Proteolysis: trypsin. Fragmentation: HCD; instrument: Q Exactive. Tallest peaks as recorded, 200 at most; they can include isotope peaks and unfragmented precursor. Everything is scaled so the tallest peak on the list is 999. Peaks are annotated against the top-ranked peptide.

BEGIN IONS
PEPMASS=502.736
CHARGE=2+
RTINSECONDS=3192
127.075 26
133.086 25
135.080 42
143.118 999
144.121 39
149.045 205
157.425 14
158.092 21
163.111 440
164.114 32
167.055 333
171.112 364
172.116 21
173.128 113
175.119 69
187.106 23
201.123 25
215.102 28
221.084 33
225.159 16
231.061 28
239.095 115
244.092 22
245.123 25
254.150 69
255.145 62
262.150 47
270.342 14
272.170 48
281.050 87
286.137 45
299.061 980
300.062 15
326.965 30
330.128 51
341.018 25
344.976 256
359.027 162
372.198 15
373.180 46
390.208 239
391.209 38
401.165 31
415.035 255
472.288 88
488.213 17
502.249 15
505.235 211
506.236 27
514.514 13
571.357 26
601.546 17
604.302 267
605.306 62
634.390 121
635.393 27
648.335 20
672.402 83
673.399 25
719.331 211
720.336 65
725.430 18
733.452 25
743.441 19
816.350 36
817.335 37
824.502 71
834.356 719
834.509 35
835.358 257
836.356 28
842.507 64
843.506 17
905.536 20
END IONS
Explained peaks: a2 = 143.118; a2 iso1 = 144.121; y1-NH3 = 158.092; b2 = 171.112; b2 iso1 = 172.116; y1 = 175.119; internal VD-CO = 187.106; internal VD = 215.102; internal DD = 231.061; internal DQ = 244.092; y2-NH3 = 245.123; y2 = 262.150; b3 = 286.137; internal VDD = 330.128; y3-H2O = 372.198; y3-NH3 = 373.180; y3 = 390.208; y3 iso1 = 391.209; b4 = 401.165; y4-NH3 = 488.213; y4 = 505.235; y4 iso1 = 506.236; y5 = 604.302; y5 iso1 = 605.306; y6 = 719.331; y6 iso1 = 720.336; y7-H2O = 816.350; y7-NH3 = 817.335; y7 = 834.356; y7 iso1 = 835.358; y7 iso2 = 836.356
Matches: {"AVDDVDQSR": "high"}
Matched intensity: 50%
Bonds covered: 7 of 8
Termini: one end was not made by the enzyme